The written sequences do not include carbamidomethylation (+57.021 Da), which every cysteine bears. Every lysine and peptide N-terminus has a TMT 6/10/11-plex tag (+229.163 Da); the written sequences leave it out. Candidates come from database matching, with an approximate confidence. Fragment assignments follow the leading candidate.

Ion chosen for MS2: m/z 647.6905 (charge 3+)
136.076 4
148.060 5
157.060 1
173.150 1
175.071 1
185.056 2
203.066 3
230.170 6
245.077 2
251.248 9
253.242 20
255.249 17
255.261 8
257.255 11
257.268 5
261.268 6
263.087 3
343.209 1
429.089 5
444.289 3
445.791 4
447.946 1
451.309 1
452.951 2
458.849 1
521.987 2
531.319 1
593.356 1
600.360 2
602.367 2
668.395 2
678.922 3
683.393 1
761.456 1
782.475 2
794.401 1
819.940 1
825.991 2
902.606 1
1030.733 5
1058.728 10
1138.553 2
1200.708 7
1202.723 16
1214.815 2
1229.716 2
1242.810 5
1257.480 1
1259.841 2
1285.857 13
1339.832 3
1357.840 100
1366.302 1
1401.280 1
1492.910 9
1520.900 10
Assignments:
148.060,y1 +E
263.087,y2 +D
1058.728,b3 +KKN
1242.810,b5 +PS
1357.840,b6 +D
1520.900,b7 +Y
245.077,y2-H2O
1339.832,b6-H2O
1030.733,a3
1214.815,a5
1492.910,a7
175.071,int(SD-CO)
185.056,int(SD-H2O)
203.066,int(SD)
136.076,Imm-Y
230.170,intact tag
Potential peptides:
  KKNPSDYASDE, 99%
Modified residues: only the fixed ones
Monoisotopic mass: 1940.0460 Da
Precursor error: +1.9 ppm
Intensity explained: 51%
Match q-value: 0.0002
Protein: Cytochrome b-c1 complex subunit 8 (A0A3Q2ED52)

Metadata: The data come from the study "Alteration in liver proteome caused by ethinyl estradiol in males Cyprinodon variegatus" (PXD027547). The sample under study is from Cyprinodon variegatus. Experimental condition: run type: fraction series; material: liver; sex: male; TMT mix: 5 ethinyl estradiol 100 ng/L pools and 5 solvent control (DMSO) pools; time: 7 days exposure. The peptides come from proteins digested with trypsin. The measurements were made on LTQ Orbitrap Elite.